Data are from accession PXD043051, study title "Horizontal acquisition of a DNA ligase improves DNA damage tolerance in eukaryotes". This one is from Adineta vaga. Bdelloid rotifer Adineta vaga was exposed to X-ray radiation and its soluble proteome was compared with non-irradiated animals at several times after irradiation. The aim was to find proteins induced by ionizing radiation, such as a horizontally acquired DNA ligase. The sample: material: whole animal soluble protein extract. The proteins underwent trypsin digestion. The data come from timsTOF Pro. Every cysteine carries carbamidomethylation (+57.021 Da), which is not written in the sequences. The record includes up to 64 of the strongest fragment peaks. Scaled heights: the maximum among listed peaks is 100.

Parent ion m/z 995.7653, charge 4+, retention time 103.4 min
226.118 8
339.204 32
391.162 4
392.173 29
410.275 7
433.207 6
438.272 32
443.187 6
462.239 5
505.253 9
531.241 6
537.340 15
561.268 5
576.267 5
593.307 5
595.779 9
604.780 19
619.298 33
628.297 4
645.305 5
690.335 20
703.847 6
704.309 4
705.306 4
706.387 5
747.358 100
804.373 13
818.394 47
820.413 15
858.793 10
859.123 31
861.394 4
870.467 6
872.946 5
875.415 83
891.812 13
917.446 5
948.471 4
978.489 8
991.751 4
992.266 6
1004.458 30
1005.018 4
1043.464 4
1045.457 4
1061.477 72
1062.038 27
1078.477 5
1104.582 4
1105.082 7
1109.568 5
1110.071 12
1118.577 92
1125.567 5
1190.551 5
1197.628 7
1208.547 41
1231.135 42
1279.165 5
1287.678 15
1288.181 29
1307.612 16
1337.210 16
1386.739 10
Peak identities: nothing assigned
Candidate: none found
Measured neutral mass: 3979.032 Da